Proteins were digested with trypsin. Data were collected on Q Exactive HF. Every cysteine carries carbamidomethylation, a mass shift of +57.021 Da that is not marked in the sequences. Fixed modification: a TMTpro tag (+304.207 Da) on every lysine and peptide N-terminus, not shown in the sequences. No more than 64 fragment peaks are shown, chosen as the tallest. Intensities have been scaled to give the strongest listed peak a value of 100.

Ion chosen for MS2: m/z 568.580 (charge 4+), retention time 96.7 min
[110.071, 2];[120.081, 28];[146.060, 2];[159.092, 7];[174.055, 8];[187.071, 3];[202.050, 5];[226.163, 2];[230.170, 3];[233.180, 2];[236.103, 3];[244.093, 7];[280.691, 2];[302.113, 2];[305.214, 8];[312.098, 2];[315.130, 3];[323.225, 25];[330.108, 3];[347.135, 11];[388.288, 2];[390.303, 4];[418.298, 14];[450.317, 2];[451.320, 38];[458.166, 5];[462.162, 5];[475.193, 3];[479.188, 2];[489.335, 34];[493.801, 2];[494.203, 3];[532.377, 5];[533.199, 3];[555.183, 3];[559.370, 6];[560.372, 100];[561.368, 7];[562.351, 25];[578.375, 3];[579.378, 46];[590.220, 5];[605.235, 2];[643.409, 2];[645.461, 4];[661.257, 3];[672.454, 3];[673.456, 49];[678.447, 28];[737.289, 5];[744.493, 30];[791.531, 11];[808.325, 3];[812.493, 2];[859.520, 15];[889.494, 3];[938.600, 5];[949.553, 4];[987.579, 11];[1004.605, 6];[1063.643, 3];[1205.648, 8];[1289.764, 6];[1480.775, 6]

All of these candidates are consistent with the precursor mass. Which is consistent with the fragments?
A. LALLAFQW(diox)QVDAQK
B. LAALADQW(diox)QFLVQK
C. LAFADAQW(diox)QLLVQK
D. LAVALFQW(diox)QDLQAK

Selected: B, LAALADQW(diox)QFLVQK. Matches (b and y ions) = 5 for A, 15 for B, 8 for C and 4 for D.

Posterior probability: 0.90
Explained peaks:
120.08	immonium F
159.09	immonium W
187.07	internal-AD
226.16	y_1++
244.09	internal-DQ
305.21	cleaved tag
315.13	internal-ADQ
347.14	internal-QW(diox)
390.30	a_1
418.30	b_1
451.32	y_1
462.16	internal-DQW(diox)
475.19	internal-QW(diox)Q
489.34	b_2
494.20	internal-W(diox)QF
532.38	a_3
533.20	internal-ADQW(diox)
560.37	b_3
561.37	y_2-H2O
562.35	y_2-NH3
579.38	y_2
590.22	internal-DQW(diox)Q
645.46	a_4
673.46	b_4
678.45	y_3
744.49	b_5
791.53	y_4
859.52	b_6
938.60	y_5
987.58	b_7
1205.65	b_8
1480.78	b_10